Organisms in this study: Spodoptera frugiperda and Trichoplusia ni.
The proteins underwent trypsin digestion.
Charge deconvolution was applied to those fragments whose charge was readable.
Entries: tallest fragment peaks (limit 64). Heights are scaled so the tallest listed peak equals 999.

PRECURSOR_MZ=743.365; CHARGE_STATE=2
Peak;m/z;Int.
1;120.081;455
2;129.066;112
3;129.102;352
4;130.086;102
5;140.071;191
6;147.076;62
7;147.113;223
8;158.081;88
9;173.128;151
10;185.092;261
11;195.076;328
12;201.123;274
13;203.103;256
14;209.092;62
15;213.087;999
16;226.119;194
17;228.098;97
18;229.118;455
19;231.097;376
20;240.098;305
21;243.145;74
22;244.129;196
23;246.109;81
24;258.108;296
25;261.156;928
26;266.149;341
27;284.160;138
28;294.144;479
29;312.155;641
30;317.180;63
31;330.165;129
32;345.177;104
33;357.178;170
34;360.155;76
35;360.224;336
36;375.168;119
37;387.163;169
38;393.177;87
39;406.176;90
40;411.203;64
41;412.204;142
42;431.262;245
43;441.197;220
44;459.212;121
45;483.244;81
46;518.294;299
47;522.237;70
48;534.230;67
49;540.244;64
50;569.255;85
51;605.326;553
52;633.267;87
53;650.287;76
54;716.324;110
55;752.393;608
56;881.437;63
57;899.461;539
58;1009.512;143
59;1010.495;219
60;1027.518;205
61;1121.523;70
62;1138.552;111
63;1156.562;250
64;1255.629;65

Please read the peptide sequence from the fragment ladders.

The neutral mass is 1484.715 Da for the 2+ precursor at m/z 743.365.

Stepping through the y ions from the C-terminus, beginning from water plus a proton (19.018):
y1 147.113: +128.095 = K
y2 261.156: +114.043 = N
y3 360.224: +99.068 = V
y4 431.262: +71.038 = A
y5 518.294: +87.032 = S
y6 605.326: +87.032 = S
y7 752.393: +147.067 = F
y8 899.461: +147.068 = F
y9 1027.518: +128.057 = Q
y10 1156.562: +129.044 = E
y11 1255.629: +99.067 = V
Spacing between the final y ion and MH+: 230.09 = possibly E + T, or M + V

b ladder (N-terminus first), start = proton (1.007):
b2 231.097: +230.090 = possibly E + T, or M + V
b3 330.165: +99.068 = V
b4 459.212: +129.047 = E

The steps fix {230.090}VEQFFSSAVNK, where a mass stands for residues that they leave open.

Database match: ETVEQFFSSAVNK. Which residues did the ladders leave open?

ET accounts for the 230.090 gap (calc. 230.090).
The peptide's calculated mass is 1484.715 Da.

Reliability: 0.99
Explained peaks:
120.081  imm F
129.102  y1-H2O
130.086  y1-NH3
147.113  y1
173.128  int TV-CO
201.123  int TV
203.103  a2
213.087  b2-H2O
228.098  int SSA-H2O
229.118  int VE
231.097  b2
240.098  int EQ-H2O
243.145  y2-H2O
244.129  y2-NH3
246.109  int SSA
258.108  int EQ
261.156  y2
312.155  b3-H2O
330.165  b3
345.177  int SSAV
357.178  int VEQ
360.224  y3
393.177  int FSSA
431.262  y4
441.197  b4-H2O
459.212  b4
518.294  y5
569.255  b5-H2O
605.326  y6
716.324  b6-H2O
752.393  y7
899.461  y8
1009.512  y9-H2O
1010.495  y9-NH3
1027.518  y9
1138.552  y10-H2O
1156.562  y10
1255.629  y11